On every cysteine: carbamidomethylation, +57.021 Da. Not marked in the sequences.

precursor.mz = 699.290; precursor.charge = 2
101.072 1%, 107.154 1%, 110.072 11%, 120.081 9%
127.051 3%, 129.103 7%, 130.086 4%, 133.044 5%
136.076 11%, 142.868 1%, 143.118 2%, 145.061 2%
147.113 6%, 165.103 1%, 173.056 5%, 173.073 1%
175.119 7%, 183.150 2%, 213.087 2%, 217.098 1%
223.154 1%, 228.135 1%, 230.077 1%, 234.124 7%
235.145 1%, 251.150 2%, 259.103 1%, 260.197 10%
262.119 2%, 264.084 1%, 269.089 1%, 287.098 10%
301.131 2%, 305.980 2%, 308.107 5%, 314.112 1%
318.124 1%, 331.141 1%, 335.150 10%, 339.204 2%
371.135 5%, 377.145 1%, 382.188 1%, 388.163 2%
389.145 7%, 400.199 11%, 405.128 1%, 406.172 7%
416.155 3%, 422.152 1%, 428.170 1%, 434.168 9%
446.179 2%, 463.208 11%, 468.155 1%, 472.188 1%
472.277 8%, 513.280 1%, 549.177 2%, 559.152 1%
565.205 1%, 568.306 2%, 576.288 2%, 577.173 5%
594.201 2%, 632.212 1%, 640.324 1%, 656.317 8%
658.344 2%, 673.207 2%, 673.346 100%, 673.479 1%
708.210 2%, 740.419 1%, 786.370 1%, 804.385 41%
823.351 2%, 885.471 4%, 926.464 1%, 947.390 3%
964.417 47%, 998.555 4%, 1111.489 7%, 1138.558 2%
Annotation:
m/z 673.35: y5
m/z 964.42: y7
m/z 804.39: y6
m/z 463.21: y3
m/z 287.10: b3
m/z 335.15: y2
m/z 120.08: immonium F
m/z 434.17: b4
m/z 656.32: y5-NH3
m/z 234.12: internal NF-CO
m/z 406.17: a4
m/z 175.12: y1
m/z 1111.49: y8
m/z 308.11: internal FC
m/z 173.06: b2
m/z 577.17: b5-NH3
m/z 133.04: immonium C(cam)
m/z 416.16: b4-H2O
m/z 947.39: y7-NH3
m/z 262.12: internal NF
m/z 339.20: internal PIQ
m/z 446.18: y3-NH3
m/z 594.20: b5
m/z 576.29: y4
m/z 708.21: b6-NH3
m/z 145.06: a2
m/z 422.15: internal NFC
m/z 318.12: y2-NH3
m/z 269.09: b3-H2O
m/z 259.10: a3
m/z 377.15: internal DNF
m/z 230.08: internal DN
m/z 101.07: immonium Q
Possible peptides: {"GDNFCMPIQCR": "high"}
PTMs: only the fixed ones; Theoretical neutral mass: 1396.5686 Da; Matched intensity: 68%; Backbone bonds with an ion: 9 of 10; Protein: Oxidoreductase, Fe-S subunit (hydN2, Q180F9); Residues: 56-66; Observed mass: 1396.565 Da

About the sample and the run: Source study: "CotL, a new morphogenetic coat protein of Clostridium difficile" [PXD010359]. In terms of species, the sample is from Clostridioides difficile 630. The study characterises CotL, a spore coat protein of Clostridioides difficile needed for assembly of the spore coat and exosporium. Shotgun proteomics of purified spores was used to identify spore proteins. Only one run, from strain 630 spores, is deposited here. Sample conditions: strain: 630; material: spores; extract: total spore proteins, urea 8 M. For digestion, trypsin was used. Fragmentation by HCD; spectra measured on Q Exactive HF.